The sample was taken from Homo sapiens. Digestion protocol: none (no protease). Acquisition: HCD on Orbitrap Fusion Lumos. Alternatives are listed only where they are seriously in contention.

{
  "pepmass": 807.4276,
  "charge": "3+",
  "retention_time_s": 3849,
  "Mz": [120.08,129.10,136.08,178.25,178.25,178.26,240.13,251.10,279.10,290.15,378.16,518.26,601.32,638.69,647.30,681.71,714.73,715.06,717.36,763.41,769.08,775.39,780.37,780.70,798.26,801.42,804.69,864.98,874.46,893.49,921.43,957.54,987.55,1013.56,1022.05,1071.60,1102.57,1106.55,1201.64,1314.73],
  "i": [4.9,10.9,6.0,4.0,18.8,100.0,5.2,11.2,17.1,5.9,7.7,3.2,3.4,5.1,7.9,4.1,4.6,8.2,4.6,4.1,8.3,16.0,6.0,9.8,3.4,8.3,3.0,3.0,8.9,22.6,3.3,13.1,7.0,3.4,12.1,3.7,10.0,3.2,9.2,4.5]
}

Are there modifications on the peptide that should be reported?
The answer is no.

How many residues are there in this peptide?
The peptide is 21 residues long.

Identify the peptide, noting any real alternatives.
DYVEKGTQGKIVDLVKELDRD
Estimated confidence: 99%

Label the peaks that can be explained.
136.08 is imm. Y | 251.10 is a(2) | 279.10 is b(2) | 290.15 is y(2) | 378.16 is b(3) | 518.26 is y(4) | 601.32 is y(10)²⁺ | 647.30 is y(5) | 681.71 is y(18)³⁺ | 714.73 is y(19)³⁺ | 715.06 is y(19)³⁺+i | 717.36 is b(13)²⁺ | 769.08 is y(20)³⁺ | 775.39 is y(6) | 801.42 is p-H2O³⁺ | 864.98 is y(15)²⁺ | 874.46 is y(7) | 893.49 is y(16)²⁺ | 921.43 is b(8) | 957.54 is y(17)²⁺ | 987.55 is y(8) | 1022.05 is y(18)²⁺ | 1071.60 is y(19)²⁺ | 1102.57 is y(9) | 1106.55 is b(10) | 1201.64 is y(10) | 1314.73 is y(11)